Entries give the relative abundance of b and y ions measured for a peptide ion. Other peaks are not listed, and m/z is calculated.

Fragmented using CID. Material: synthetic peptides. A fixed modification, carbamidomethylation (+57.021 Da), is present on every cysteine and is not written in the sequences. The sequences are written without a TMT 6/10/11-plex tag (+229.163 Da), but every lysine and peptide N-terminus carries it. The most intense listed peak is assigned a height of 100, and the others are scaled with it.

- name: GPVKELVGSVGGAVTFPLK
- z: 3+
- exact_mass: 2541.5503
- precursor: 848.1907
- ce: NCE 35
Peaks
1. 367.24 2 (y4²⁺)
2. 376.28 38 (y1)
3. 483.31 2 (b3)
4. 485.31 13 (b5²⁺)
5. 489.36 10 (y2)
6. 531.33 2 (y8²⁺)
7. 541.85 27 (b6²⁺)
8. 586.41 93 (y3)
9. 591.39 30 (b7²⁺)
10. 609.38 2 (y10²⁺)
11. 619.90 18 (b8²⁺)
12. 652.89 3 (y11²⁺)
13. 663.41 57 (b9²⁺)
14. 681.40 5 (y12²⁺)
15. 712.95 62 (b10²⁺)
16. 730.94 5 (y13²⁺)
17. 733.48 48 (y4)
18. 741.46 47 (b11²⁺)
19. 769.97 48 (b12²⁺)
20. 787.48 8 (y14²⁺)
21. 805.49 100 (b13²⁺)
22. 834.53 68 (y5)
23. 855.02 30 (b14²⁺)
24. 905.55 85 (b15²⁺)
25. 933.60 30 (y6)
26. 969.61 38 (b5)
27. 979.08 50 (b16²⁺)
28. 1004.63 12 (y7)
29. 1027.61 17 (b17²⁺)
30. 1030.63 10 (y16²⁺)
31. 1061.66 17 (y8)
32. 1080.16 3 (y17²⁺)
33. 1082.70 10 (b6)
34. 1084.15 18 (b18²⁺)
35. 1118.68 43 (y9)
36. 1128.69 7 (y18²⁺)
37. 1181.77 8 (b7)
38. 1217.75 3 (y10)
39. 1238.79 5 (b8)
40. 1304.78 2 (y11)
41. 1325.82 2 (b9)
42. 1361.80 7 (y12)
43. 1424.89 2 (b10)
44. 1460.87 2 (y13)
45. 1538.93 5 (b12)
46. 1609.97 2 (b13)
47. 1709.04 2 (b14)
$$$$

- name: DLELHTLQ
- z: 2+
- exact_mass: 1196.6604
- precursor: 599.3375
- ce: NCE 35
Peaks
1. 260.16 6 (y2)
2. 345.20 11 (b1)
3. 361.21 3 (y3)
4. 419.24 29 (b5²⁺)
5. 427.24 2 (y7²⁺)
6. 458.28 5 (b2)
7. 469.76 100 (b6²⁺)
8. 498.27 7 (y4)
9. 526.30 56 (b7²⁺)
10. 587.32 23 (b3)
11. 611.35 7 (y5)
12. 700.41 25 (b4)
13. 740.39 6 (y6)
14. 837.47 25 (b5)
15. 853.48 6 (y7)
16. 938.51 11 (b6)
17. 1051.60 3 (b7)
$$$$

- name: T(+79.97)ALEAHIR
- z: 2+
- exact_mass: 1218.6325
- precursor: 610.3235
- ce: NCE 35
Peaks
1. 175.12 9 (y1)
2. 288.20 7 (y2)
3. 313.17 51 (y5²⁺)
4. 411.18 33 (b1)
5. 425.26 16 (y3)
6. 466.73 11 (b6²⁺)
7. 482.22 10 (b2)
8. 496.30 100 (y4)
9. 523.27 7 (b7²⁺)
10. 595.31 28 (b3)
11. 625.34 30 (y5)
12. 724.35 56 (b4)
13. 738.43 21 (y6)
14. 795.39 15 (b5)
15. 809.46 94 (y7)
16. 932.44 8 (b6)
17. 1045.53 16 (b7)
$$$$

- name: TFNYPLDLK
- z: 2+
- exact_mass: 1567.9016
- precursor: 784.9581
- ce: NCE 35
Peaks
1. 331.22 8 (b1)
2. 376.28 16 (y1)
3. 478.29 9 (b2)
4. 489.36 100 (y2)
5. 546.32 4 (y7²⁺)
6. 592.33 30 (b3)
7. 604.39 10 (y3)
8. 717.47 3 (y4)
9. 755.39 47 (b4)
10. 814.52 63 (y5)
11. 852.45 2 (b5)
12. 965.53 7 (b6)
13. 977.59 14 (y6)
14. 1080.56 86 (b7)
15. 1091.63 12 (y7)
16. 1193.64 7 (b8)
17. 1238.70 11 (y8)
$$$$

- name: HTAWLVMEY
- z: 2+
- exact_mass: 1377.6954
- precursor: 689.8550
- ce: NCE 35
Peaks
1. 311.12 3 (y2)
2. 363.20 5 (b4²⁺)
3. 419.74 24 (b5²⁺)
4. 442.16 11 (y3)
5. 468.28 2 (b2)
6. 469.28 47 (b6²⁺)
7. 534.80 24 (b7²⁺)
8. 539.31 7 (b3)
9. 541.23 3 (y4)
10. 599.32 100 (b8²⁺)
11. 654.32 3 (y5)
12. 725.39 8 (b4)
13. 838.48 18 (b5)
14. 840.40 3 (y6)
15. 937.55 42 (b6)
16. 1012.48 1 (y8)
17. 1068.59 14 (b7)
$$$$